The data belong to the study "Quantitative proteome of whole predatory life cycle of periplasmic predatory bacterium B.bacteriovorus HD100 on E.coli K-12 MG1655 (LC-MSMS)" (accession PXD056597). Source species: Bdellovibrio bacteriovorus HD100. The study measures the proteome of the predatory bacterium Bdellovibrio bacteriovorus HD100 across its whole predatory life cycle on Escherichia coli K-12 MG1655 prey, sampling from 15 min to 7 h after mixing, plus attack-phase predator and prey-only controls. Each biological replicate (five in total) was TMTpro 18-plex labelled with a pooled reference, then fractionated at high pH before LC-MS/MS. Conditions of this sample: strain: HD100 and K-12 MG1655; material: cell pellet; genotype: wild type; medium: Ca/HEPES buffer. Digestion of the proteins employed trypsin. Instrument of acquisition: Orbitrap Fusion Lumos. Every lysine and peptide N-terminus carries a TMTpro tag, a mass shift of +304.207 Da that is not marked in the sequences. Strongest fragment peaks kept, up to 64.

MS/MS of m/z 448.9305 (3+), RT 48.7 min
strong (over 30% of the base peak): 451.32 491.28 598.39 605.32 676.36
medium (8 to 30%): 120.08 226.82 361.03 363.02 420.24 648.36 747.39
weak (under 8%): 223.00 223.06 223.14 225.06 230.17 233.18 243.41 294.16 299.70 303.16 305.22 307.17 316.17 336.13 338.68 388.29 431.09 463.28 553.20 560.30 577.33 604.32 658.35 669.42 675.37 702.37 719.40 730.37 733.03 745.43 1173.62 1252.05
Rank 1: DANAAFK
How sure: 0.99
Modifications: only the fixed ones
Elemental formula: C48[13C]14H99N11[15N]4O17
Explained intensity: 78%
Bonds covered: 6 of 6
From protein: Peptidase, M16 family (Bd1078, Q6MNZ4)
Location: 434-440
Residues whose order the peaks leave open: none
Fragment assignments:
- immonium F, 120.08
- y2 2+, 299.70
- cleaved tag, 305.22
- b1, 420.24
- y1, 451.32
- b2, 491.28
- a3, 577.33
- y2, 598.39
- b3, 605.32
- a4, 648.36
- b4-H2O, 658.35
- y3, 669.42
- b4, 676.36
- a5, 719.40
- b5-NH3, 730.37
- b5, 747.39